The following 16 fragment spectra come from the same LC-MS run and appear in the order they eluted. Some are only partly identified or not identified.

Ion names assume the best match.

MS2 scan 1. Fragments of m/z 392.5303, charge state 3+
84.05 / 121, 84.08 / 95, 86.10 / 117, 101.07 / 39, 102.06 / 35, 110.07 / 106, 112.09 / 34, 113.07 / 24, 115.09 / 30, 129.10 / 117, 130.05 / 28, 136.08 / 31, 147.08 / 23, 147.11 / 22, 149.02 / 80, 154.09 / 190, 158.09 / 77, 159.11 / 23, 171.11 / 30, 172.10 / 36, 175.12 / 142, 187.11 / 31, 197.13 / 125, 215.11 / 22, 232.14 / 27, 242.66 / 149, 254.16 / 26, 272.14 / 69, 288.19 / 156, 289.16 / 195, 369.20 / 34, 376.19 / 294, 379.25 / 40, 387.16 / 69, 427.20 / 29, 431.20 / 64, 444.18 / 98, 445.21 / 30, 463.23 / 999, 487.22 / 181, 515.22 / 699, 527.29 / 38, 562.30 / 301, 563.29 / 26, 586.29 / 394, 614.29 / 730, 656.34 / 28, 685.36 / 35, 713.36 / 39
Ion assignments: [(112.09, "imm R-NH3"), (158.09, "y1-NH3"), (159.11, "int(VS-CO)"), (171.11, "int(AV)"), (175.12, "y1"), (187.11, "int(VS)"), (215.11, "y2-NH3"), (232.14, "y2"), (272.14, "b2"), (289.16, "y3"), (376.19, "y4"), (387.16, "b3"), (444.18, "b4"), (463.23, "y5"), (487.22, "a5"), (515.22, "b5"), (562.30, "y6"), (586.29, "a6"), (614.29, "b6"), (713.36, "b7")]
Candidate peptides: {"RDDGAVVSSGGR": 0.99}
Mods: none
Protein match: Phosphoribosylamine--glycine ligase (purD, A0A9R0P7T9)
Order taken from the database: R1-D2

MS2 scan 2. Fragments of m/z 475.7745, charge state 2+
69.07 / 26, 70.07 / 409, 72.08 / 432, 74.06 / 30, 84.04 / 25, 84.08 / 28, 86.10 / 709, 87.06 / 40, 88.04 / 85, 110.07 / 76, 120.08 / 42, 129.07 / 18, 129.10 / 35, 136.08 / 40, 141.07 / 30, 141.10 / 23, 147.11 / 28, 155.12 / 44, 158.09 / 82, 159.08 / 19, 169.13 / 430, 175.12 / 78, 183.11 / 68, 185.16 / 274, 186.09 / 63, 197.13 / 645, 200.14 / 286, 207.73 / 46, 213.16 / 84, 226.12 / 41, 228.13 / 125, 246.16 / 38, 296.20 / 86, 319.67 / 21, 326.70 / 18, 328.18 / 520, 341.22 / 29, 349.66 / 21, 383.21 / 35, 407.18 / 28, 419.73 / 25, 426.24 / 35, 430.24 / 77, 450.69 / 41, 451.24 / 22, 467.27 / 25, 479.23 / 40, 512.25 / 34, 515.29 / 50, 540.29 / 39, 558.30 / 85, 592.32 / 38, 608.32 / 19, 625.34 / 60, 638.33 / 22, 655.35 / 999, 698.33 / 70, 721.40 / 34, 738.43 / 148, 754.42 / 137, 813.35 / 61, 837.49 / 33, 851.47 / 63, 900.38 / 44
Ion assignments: [(70.07, "imm P"), (72.08, "imm V"), (74.06, "imm T"), (84.04, "imm Q-NH3"), (141.07, "int(GT-H2O)"), (158.09, "int(QG-CO)"), (159.08, "int(GT)"), (169.13, "a2"), (186.09, "int(QG)"), (197.13, "b2"), (226.12, "int(PQ)"), (296.20, "b3"), (319.67, "y6-NH3^2"), (328.18, "y6^2"), (426.24, "y8^2"), (430.24, "y4"), (540.29, "y5-H2O"), (558.30, "y5"), (638.33, "y6-NH3"), (655.35, "y6"), (754.42, "y7"), (851.47, "y8")]
Candidate peptides: {"VPVPQGTRP": 0.99}
Mods: none
Protein match: MoxR-like ATPase (RAM_32145, A0A9R0P2F0)
Order taken from the database: G6-P9
Probable second peptide in the scan: NLINASDGEEHAR (3+), giving y1 175.12, b2 228.13, y2 246.16, b3 341.22, y3 383.21, y4 512.25, y7 813.35, y8 900.38

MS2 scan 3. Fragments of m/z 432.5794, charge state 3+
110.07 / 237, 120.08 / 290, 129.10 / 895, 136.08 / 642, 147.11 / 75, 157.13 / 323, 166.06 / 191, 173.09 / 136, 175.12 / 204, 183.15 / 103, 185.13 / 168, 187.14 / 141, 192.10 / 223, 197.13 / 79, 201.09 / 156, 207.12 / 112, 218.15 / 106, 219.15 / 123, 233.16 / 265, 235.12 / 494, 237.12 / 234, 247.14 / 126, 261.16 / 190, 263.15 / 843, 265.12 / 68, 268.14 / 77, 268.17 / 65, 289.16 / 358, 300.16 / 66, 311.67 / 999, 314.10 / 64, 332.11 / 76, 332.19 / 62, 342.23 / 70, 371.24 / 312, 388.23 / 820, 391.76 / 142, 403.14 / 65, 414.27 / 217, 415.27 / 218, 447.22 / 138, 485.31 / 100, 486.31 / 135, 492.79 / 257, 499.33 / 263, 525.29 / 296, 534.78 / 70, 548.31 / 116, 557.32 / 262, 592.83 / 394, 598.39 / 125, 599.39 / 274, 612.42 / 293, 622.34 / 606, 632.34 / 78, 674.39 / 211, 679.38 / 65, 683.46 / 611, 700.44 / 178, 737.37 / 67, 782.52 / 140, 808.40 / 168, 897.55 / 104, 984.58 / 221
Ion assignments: [(110.07, "imm H"), (120.08, "imm F"), (175.12, "y1"), (263.15, "y5^2"), (289.16, "y3"), (300.16, "int(LAD)"), (311.67, "y6^2"), (332.19, "int(FLA)"), (388.23, "y4"), (447.22, "int(FLAD)"), (525.29, "y5"), (534.78, "y10^2"), (622.34, "y6"), (674.39, "b6"), (737.37, "y7"), (808.40, "y8")]
Candidate peptides: {"KVFLADPHVGGR": 0.99}
Mods: none
Protein match: Glucose-6-phosphate isomerase (RAM_14265, A0A9R0NVF2)
Order taken from the database: K1-V2, F3-L4
Probable second peptide in the scan: IAESDVALKPVR (3+), giving b2 185.13, y3 371.24, y4 499.33, y5 612.42, y6 683.46, y7 782.52, y8 897.55, y9 984.58

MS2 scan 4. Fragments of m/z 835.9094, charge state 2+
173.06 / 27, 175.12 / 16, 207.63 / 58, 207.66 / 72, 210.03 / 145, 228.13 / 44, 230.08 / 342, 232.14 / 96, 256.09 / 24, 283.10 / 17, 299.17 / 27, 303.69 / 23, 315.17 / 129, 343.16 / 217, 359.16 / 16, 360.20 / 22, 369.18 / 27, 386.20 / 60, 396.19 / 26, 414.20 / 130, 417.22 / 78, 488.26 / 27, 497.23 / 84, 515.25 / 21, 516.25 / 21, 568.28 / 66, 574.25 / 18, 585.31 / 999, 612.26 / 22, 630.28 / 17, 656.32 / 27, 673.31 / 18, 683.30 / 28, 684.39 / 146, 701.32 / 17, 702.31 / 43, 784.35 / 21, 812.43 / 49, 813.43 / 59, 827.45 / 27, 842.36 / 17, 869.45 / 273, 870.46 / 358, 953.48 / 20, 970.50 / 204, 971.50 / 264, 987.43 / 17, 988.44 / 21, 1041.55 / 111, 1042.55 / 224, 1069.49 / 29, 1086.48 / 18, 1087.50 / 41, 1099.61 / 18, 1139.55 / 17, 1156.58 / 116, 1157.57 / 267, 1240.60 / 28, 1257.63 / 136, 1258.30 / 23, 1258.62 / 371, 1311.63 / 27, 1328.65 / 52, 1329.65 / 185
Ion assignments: [(173.06, "b2"), (175.12, "y1"), (228.13, "int(QV)"), (230.08, "b3"), (232.14, "y2"), (299.17, "int(GGLA)"), (315.17, "a4"), (343.16, "b4"), (359.16, "int(ATDA)"), (360.20, "y3"), (386.20, "a5"), (396.19, "b5-H2O"), (414.20, "b5"), (417.22, "y4"), (488.26, "y5"), (497.23, "b6-H2O"), (515.25, "b6"), (568.28, "y6-NH3"), (585.31, "y6"), (612.26, "b7-H2O"), (630.28, "b7"), (656.32, "y14-NH3^2"), (673.31, "a8"), (683.30, "b8-H2O"), (684.39, "y7"), (701.32, "b8"), (784.35, "b9-H2O"), (812.43, "y8"), (869.45, "y9"), (953.48, "y10-NH3"), (970.50, "y10"), (987.43, "b11"), (1041.55, "y11"), (1069.49, "b12-NH3"), (1086.48, "b12"), (1139.55, "y12-NH3"), (1156.58, "y12"), (1240.60, "y13-NH3"), (1257.63, "y13"), (1311.63, "b15"), (1328.65, "y14")]
Candidate peptides: {"DGGLATDATGQVPAGQGR": 0.99}
Mods: none
Protein match: Xylose isomerase (RAM_29975, A0A9R0P1F3)
Order taken from the database: D1-G2

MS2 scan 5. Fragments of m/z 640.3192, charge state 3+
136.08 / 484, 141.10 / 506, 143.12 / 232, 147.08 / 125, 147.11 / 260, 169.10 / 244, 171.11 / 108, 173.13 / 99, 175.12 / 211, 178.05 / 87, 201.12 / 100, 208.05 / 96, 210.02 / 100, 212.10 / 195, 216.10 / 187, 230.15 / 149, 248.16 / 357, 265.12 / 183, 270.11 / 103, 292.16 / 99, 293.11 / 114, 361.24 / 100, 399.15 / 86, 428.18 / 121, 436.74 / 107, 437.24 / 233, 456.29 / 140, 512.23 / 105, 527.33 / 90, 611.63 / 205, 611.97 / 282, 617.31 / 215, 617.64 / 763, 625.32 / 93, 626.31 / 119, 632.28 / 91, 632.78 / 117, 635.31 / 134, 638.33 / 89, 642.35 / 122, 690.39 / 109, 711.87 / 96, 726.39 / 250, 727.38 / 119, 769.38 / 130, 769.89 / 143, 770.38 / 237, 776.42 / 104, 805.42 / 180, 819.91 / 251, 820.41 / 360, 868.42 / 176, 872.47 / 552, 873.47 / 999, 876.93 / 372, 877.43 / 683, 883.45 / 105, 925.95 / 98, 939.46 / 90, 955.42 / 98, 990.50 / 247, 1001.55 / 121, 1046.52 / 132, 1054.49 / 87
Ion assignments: [(136.08, "imm Y"), (141.10, "a2"), (147.11, "y1"), (169.10, "b2"), (230.15, "y2-H2O"), (248.16, "y2"), (270.11, "int(PGD)"), (361.24, "y3"), (399.15, "int(PGDE)"), (428.18, "int(PNTD)"), (436.74, "y8^2"), (512.23, "int(PGDEL)"), (625.32, "int(PGDELL)"), (872.47, "y8")]
Candidate peptides: {"APNTDEQYKPGDELLTK": 0.90}
Mods: none
Protein match: Prealbumin-like fold domain-containing protein (RAM_41670, A0A9R0P5Q8)
Order taken from the database: A1-P2, N3-K9, P10-L14

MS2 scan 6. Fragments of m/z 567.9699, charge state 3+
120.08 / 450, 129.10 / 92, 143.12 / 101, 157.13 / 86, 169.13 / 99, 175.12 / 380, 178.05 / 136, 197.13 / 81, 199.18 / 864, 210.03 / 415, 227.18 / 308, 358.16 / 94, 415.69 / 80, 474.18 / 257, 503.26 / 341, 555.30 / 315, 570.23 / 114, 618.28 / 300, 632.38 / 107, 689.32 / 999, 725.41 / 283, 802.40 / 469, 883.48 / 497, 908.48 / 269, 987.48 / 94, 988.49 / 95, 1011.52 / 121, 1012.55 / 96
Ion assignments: [(120.08, "imm F"), (175.12, "y1"), (199.18, "a2"), (227.18, "b2"), (555.30, "y5"), (725.41, "y7"), (802.40, "b7-NH3"), (883.48, "y9")]
Candidate peptides: {"LLETSFQGTGLGSVHR": 0.90}
Mods: none
Protein match: S-adenosyl methyltransferase (RAM_34780, A0A9R0UBV2)
Order taken from the database: E3-Q7, G8-T9, G10-L11, G12-H15

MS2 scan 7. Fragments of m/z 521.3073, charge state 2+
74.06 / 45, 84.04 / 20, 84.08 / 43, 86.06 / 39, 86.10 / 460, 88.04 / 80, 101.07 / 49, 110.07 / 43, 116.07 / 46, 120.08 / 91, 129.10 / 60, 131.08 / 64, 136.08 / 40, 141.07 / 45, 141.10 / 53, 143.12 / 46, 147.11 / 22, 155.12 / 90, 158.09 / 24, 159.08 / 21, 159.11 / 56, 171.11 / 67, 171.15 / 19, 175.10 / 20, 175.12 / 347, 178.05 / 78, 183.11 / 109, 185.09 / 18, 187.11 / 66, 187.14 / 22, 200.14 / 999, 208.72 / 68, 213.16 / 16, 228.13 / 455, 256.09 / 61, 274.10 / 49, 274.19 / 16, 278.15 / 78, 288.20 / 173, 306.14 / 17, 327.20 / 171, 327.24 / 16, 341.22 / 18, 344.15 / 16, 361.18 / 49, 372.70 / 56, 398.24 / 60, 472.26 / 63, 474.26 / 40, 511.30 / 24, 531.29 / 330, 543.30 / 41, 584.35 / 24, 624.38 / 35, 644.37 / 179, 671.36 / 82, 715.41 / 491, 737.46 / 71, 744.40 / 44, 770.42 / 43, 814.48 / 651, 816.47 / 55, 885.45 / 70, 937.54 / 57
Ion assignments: [(86.10, "imm L/I"), (88.04, "imm D"), (143.12, "int(VA-CO)"), (158.09, "y1-NH3"), (171.11, "int(VA)"), (175.12, "y1"), (200.14, "a2"), (213.16, "int(IV)"), (228.13, "b2"), (327.20, "b3"), (341.22, "int(VALG)"), (344.15, "y3-NH3"), (361.18, "y3"), (398.24, "b4"), (474.26, "y4"), (531.29, "y5"), (644.37, "y6"), (715.41, "y7"), (814.48, "y8")]
Candidate peptides: {"NIVALGIADR": 0.99}
Mods: none
Protein match: Cyclopropane-fatty-acyl-phospholipid synthase (RAM_23005, A0A9R0NYM8)
Order taken from the database: N1-I2, A8-D9

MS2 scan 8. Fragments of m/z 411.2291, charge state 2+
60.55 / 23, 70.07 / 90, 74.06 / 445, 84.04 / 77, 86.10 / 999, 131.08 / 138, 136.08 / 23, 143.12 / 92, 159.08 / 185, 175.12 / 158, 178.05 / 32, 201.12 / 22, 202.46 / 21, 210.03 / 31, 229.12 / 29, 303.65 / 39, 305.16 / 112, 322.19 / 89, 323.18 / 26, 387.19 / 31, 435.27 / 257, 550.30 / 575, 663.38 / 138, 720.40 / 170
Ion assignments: [(74.06, "a1"), (86.10, "imm L/I"), (131.08, "a2"), (159.08, "b2"), (175.12, "y1"), (201.12, "int(ID-CO)"), (229.12, "int(ID)"), (305.16, "y2-NH3"), (322.19, "y2"), (387.19, "b4"), (435.27, "y3"), (550.30, "y4"), (663.38, "y5"), (720.40, "y6")]
Candidate peptides: {"TGIDIFR": 0.99}
Mods: none
Protein match: Pyruvate carboxylase (RAM_08940, A0A9R0NT92)
Order taken from the database: none

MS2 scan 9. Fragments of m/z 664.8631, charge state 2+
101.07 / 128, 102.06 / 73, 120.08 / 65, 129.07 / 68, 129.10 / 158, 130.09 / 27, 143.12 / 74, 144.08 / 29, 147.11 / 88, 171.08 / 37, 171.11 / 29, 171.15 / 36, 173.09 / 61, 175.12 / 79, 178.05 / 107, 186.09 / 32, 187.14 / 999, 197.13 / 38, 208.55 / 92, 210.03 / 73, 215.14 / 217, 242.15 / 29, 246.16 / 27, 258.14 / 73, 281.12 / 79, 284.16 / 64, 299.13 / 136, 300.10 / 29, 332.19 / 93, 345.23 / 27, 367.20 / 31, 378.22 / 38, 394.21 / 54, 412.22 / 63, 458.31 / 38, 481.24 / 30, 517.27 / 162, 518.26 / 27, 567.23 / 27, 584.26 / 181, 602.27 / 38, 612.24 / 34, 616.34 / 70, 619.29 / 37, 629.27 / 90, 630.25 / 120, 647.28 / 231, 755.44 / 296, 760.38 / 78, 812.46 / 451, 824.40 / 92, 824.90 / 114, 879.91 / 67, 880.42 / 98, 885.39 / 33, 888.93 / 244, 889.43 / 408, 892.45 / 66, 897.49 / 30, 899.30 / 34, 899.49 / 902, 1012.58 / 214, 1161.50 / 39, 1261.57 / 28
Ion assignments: [(101.07, "a2"), (102.06, "imm E"), (129.07, "b2"), (175.12, "y1"), (246.16, "y2"), (258.14, "int(LSG)"), (299.13, "b4-H2O"), (345.23, "y3"), (378.22, "y7^2"), (412.22, "b5-H2O"), (458.31, "y4"), (755.44, "y7"), (812.46, "y8"), (899.49, "y9"), (1012.58, "y10")]
Candidate peptides: {"GASTLSGPAEIVAR": 0.99}
Mods: none
Protein match: Diaminopimelate epimerase (dapF, A0A9R0NUL5)
Order taken from the database: G1-A2, S3-T4, P8-E10

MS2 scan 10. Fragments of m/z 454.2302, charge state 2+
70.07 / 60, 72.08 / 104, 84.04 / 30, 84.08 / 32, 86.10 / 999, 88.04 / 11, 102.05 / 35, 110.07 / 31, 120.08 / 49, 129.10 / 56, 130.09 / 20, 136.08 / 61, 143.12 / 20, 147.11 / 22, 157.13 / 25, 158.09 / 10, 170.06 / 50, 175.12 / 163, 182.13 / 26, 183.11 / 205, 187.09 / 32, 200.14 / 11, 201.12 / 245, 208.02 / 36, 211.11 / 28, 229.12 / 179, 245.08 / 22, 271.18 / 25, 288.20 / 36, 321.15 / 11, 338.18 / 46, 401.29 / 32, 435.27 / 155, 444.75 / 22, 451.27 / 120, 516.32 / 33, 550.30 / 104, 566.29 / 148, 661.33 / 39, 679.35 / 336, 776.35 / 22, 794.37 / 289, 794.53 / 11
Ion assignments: [(84.04, "imm E-H2O"), (86.10, "imm L/I"), (88.04, "imm D"), (102.05, "imm E"), (120.08, "imm F"), (158.09, "y1-NH3"), (175.12, "y1"), (201.12, "a2"), (211.11, "b2-H2O"), (229.12, "b2"), (245.08, "int(DE)"), (271.18, "y2-NH3"), (288.20, "y2"), (435.27, "y3"), (550.30, "y4"), (661.33, "y5-H2O"), (776.35, "y6-H2O"), (794.37, "y6")]
Candidate peptides: {"LDEDFLR": 0.99}
Mods: none
Protein match: Lysine--tRNA ligase (lysS, A0A9R0UE08)
Order taken from the database: none

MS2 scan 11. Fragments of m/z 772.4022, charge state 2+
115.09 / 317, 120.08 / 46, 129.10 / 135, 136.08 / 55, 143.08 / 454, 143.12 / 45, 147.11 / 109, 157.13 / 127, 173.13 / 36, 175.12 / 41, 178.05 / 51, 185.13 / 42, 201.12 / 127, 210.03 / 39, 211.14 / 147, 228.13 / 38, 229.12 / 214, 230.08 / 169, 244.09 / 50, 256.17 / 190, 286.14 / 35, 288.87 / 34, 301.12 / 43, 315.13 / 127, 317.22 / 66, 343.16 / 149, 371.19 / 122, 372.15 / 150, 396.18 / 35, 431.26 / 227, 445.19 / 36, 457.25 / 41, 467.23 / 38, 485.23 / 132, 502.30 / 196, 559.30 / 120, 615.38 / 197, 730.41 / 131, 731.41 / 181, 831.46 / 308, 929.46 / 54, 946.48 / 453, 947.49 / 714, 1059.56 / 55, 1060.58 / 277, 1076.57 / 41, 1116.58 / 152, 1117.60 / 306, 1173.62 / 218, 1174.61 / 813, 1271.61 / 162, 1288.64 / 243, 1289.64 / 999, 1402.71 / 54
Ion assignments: [(115.09, "a2"), (129.10, "y1-H2O"), (143.08, "b2"), (147.11, "y1"), (157.13, "int(AI-CO)"), (185.13, "int(AI)"), (201.12, "int(ID-CO)"), (228.13, "int(GGL)"), (229.12, "int(ID)"), (230.08, "int(DGG)"), (256.17, "b3"), (286.14, "int(IDG)"), (317.22, "y3"), (343.16, "int(IDGG)"), (371.19, "b4"), (431.26, "y4"), (445.19, "int(LDTD)"), (485.23, "b6"), (502.30, "y5"), (615.38, "y6"), (730.41, "y7"), (831.46, "y8"), (929.46, "y9-NH3"), (946.48, "y9"), (1059.56, "y10"), (1116.58, "y11"), (1173.62, "y12"), (1271.61, "y13-NH3"), (1288.64, "y13")]
Candidate peptides: {"AAIDGGLDTDLANGLK": 0.99}
Mods: none
Protein match: enoyl-CoA hydratase (RAM_08195, A0A9R0NT39)
Order taken from the database: G14-L15

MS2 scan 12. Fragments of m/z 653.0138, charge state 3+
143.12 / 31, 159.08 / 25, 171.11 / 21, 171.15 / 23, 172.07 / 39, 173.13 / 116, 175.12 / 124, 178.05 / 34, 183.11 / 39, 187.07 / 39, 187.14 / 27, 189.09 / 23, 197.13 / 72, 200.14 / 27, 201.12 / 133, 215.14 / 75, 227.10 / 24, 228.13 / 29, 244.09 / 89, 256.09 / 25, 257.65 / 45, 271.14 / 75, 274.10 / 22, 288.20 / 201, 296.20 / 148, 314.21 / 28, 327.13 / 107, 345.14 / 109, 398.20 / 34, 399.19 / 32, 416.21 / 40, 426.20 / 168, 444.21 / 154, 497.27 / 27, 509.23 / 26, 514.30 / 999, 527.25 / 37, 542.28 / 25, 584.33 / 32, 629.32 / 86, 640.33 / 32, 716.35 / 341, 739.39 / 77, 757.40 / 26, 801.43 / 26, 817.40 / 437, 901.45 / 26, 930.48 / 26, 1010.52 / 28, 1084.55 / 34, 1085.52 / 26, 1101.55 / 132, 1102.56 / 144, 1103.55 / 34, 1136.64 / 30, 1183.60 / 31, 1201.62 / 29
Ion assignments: [(172.07, "int(GN)"), (173.13, "int(TV-CO)"), (175.12, "y1"), (183.11, "int(TV-H2O)"), (187.14, "int(IT-CO)"), (189.09, "int(TS)"), (197.13, "int(IT-H2O)"), (200.14, "int(NL-CO)"), (201.12, "int(TV)"), (215.14, "int(IT)"), (227.10, "int(PE)"), (228.13, "int(NL)"), (244.09, "b3"), (256.09, "int(GDT-H2O)"), (257.65, "y4^2"), (271.14, "int(VGN)"), (274.10, "int(GDT)"), (288.20, "y2"), (296.20, "int(TVI-H2O)"), (314.21, "int(TVI)"), (327.13, "b4-H2O"), (345.14, "b4"), (416.21, "a5"), (426.20, "b5-H2O"), (444.21, "b5"), (497.27, "y4-NH3"), (514.30, "y4"), (542.28, "y10-H2O^2"), (629.32, "y5"), (640.33, "b7-H2O"), (716.35, "y6"), (739.39, "b8-H2O"), (757.40, "b8"), (817.40, "y7"), (930.48, "y8"), (1010.52, "b11-NH3"), (1101.55, "y10"), (1102.56, "y10 M+1"), (1183.60, "y11-NH3")]
Candidate peptides: {"AGDTVITVVGNLTSDPELR": 0.99}
Mods: none
Protein match: Single-stranded DNA-binding protein (RAM_47675, A0A9R0UKH7)
Order taken from the database: A1-D3, I6-V8, G10-N11, P16-E17

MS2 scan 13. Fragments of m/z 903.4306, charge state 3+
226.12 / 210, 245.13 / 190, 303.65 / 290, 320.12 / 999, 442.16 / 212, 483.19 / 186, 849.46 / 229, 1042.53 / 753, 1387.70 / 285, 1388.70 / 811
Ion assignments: [(245.13, "int(PF)"), (320.12, "b3"), (442.16, "int(YYD)"), (483.19, "b4"), (1042.53, "y9"), (1387.70, "y12")]
Candidate peptides: {"DGFYYDFAVDKPFTPEDLQALEK": 0.60}

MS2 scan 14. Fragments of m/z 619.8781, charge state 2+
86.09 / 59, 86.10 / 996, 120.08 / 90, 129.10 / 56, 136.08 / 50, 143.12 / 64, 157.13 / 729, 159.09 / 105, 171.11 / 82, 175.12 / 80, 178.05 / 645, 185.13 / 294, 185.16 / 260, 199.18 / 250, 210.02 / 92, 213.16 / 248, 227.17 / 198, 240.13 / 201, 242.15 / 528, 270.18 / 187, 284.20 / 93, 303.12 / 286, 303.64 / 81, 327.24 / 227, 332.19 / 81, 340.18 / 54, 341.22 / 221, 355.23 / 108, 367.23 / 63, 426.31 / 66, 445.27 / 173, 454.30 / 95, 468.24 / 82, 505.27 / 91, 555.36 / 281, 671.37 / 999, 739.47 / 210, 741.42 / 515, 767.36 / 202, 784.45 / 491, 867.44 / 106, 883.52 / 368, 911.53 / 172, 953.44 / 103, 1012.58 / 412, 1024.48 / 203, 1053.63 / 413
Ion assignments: [(86.10, "imm L/I"), (175.12, "y1"), (199.18, "a2"), (227.17, "b2"), (284.20, "int(LLG)"), (367.23, "b4-H2O"), (555.36, "b6"), (741.42, "y7"), (911.53, "y9"), (1012.58, "y10")]
Candidate peptides: {"LLTGIGEPLLGR": 0.90}
Mods: none
Protein match: Probable adenylyltransferase/sulfurtransferase MoeZ (RAM_05685, A0A9R0U6I5)
Order taken from the database: G4-I5, E7-G11
Probable second peptide in the scan: AIGLVLPELQGK (2+), giving b2 185.13, b3 242.15, y3 332.19, b4 355.23, y4 445.27, b5 454.30, y6 671.37, y7 784.45, y8 883.52, y10 1053.63

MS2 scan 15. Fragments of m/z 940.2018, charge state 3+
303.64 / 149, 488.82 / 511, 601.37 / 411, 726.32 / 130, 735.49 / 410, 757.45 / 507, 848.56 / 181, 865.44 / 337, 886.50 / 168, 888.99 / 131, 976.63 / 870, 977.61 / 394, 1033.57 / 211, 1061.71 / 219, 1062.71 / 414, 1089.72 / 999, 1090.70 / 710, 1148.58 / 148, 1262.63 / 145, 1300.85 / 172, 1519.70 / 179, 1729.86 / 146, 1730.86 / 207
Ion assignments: [(488.82, "b9^2"), (601.37, "y5"), (735.49, "b7"), (757.45, "y7"), (848.56, "b8"), (865.44, "y16^2"), (886.50, "y8"), (976.63, "b9"), (1033.57, "y9"), (1089.72, "b10"), (1148.58, "y10"), (1262.63, "y11"), (1729.86, "y16"), (1730.86, "y16 M+1")]
Candidate peptides: {"LGVRPLVIQLPIGAENDFEGVVDLVR": 0.90}
Mods: none
Protein match: Elongation factor G (fusA, A0A9R0NRC4)
Order taken from the database: L1-V7, P11-E15, G20-V21, V22-R26

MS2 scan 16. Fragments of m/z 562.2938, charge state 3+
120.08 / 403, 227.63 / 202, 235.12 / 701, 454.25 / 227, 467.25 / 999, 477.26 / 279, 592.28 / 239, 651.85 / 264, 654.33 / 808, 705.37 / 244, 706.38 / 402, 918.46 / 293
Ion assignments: [(227.63, "y4^2"), (454.25, "y4"), (467.25, "y13^3"), (651.85, "y12^2"), (654.33, "y6"), (918.46, "b9")]
Candidate peptides: {"ADVPHLVDALAEHAAR": 0.90}
Mods: none
Protein match: uroporphyrinogen-III C-methyltransferase (RAM_02475, A0A9R0NQX2)
Order taken from the database: A1-V3, H5-A9, A11-E12, H13-R16

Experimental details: Organism(s): Amycolatopsis mediterranei S699. Experimental condition: material: cells. Proteins were digested with trypsin. Note that the instrument was Q Exactive.